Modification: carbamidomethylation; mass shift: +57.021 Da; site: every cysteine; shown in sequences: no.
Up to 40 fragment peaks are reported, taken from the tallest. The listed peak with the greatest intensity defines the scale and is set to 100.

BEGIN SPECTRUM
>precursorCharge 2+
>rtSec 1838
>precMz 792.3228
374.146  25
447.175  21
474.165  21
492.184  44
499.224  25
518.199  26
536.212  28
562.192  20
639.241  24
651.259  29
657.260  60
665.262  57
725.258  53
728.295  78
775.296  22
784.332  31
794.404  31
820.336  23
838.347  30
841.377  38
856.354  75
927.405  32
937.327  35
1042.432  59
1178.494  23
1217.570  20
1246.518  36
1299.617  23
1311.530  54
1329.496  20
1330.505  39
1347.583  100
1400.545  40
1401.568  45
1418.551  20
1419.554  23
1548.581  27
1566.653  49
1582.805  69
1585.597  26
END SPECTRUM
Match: CSSASSYLADM(+15.99)GTAF 90%
Formula: C65H98N16O26S2 | Monoisotopic mass: 1582.6280 Da | Precursor mass error: +1.9 ppm | Matched intensity: 40% | Backbone bonds with an ion: 6 of 14 | Neutral mass: 1582.631 Da | Termini: one end was not made by the enzyme | Residues whose order the peaks leave open: C1-A4, S5-Y7, M11-A14
Marked peaks:
b6-18	562.192
y6-18	639.241
y6	657.260
b7-18	725.258
y7	728.295
b8-18	838.347
y8	841.377
b8	856.354
b9	927.405
b10	1042.432
y11	1178.494
b13-18	1329.496
b14-18	1400.545
b14	1418.551
b14 isotope	1419.554

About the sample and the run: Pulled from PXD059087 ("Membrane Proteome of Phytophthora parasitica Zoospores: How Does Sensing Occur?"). The sample was taken from Phytophthora nicotianae. enzyme=trypsin. Instrument for these spectra: timsTOF Pro.